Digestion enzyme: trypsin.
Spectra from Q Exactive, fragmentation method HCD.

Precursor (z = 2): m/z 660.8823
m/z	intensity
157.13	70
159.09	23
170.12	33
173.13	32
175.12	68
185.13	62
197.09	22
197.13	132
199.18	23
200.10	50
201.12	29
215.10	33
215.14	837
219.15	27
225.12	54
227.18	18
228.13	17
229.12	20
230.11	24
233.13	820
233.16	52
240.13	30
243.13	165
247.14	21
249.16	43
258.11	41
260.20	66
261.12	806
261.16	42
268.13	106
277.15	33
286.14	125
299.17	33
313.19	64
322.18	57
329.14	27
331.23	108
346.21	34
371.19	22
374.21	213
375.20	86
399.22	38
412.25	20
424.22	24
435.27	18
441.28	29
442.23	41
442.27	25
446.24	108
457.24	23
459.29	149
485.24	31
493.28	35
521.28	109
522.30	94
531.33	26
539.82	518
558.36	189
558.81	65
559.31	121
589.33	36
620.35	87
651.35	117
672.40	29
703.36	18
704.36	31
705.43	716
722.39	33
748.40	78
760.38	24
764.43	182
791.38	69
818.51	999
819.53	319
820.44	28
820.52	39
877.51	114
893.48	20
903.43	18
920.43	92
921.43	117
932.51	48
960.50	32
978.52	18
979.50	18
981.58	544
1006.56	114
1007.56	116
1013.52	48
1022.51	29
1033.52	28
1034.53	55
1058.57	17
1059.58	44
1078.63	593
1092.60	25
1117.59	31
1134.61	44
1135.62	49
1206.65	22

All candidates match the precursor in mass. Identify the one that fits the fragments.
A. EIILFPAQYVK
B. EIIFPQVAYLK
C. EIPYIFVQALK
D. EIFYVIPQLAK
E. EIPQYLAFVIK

C: EIPYIFVQALK. A count of matched b and y ions gives 3 for A, 4 for B, 10 for C, 5 for D and 5 for E.

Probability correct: 99%
Ions assigned:
mz,ion
200.10,internal-QA
215.14,a2
219.15,internal-FV-CO
225.12,b2-H2O
228.13,internal-VQ
233.13,internal-PY-CO
243.13,b2
247.14,internal-FV
249.16,internal-YI-CO
260.20,y2
261.12,internal-PY
277.15,internal-YI
299.17,internal-VQA
322.18,b3-H2O
331.23,y3
374.21,internal-IPY
375.20,internal-FVQ
412.25,internal-VQAL
424.22,internal-YIF
441.28,y4-H2O
446.24,internal-FVQA
459.29,y4
485.24,b4-H2O
521.28,internal-PYIF
539.82,y9++
558.36,y5
620.35,internal-PYIFV
705.43,y6
748.40,internal-PYIFVQ
818.51,y7
981.58,y8
1078.63,y9
Further peaks fit a co-eluting peptide: LAQEILESFIR [z=2] - y1 175.12, b2 185.13, b3 313.19, y3 435.27, b4 442.23, y4 522.30, y5 651.35, y6 764.43, y7 877.51, y8 1006.56, y9 1134.61